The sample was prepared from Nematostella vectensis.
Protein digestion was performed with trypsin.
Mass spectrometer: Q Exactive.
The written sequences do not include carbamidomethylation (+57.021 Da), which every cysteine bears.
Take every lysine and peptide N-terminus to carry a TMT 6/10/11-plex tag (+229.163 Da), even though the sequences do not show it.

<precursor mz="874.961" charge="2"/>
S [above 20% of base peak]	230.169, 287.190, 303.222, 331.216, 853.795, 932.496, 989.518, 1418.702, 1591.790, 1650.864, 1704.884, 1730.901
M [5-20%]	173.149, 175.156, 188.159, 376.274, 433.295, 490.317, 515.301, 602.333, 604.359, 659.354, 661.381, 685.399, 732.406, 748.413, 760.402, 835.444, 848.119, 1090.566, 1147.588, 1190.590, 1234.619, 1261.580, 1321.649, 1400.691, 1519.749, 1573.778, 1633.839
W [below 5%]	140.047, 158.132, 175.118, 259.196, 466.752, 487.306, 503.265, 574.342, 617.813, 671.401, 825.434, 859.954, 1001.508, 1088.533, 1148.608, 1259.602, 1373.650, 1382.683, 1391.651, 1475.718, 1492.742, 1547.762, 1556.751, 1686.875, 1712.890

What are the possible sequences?
* TPSSGTGPSSGNGGK (confidence 0.99)

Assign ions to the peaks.
y1 at 376.274, y2 at 433.295, y3 at 490.317, y4 at 604.359, y5 at 661.381, y6 at 748.413, y7 at 835.444, y8 at 932.496, y8++ at 466.752, y9 at 989.518, y10 at 1090.566, y11 at 1147.588, y12 at 1234.619, y12++ at 617.813, y13 at 1321.649, y14 at 1418.702, b1 at 331.216, b3 at 515.301, b4 at 602.333, b5 at 659.354, b6 at 760.402, b9 at 1001.508, b10 at 1088.533, b12 at 1259.602, b14 at 1373.650, y14-H2O at 1400.691, a1 at 303.222, a3 at 487.306, a4 at 574.342, a6 at 732.406, whole tag at 230.169

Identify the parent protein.
Trypsin-containing gene product B (trypsinB, A0A1T4JH32), residues 415 to 429 (not unique: other genes encoding it, 1).

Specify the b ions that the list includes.
b1, b3, b4, b5, b6, b9, b10, b12 and b14.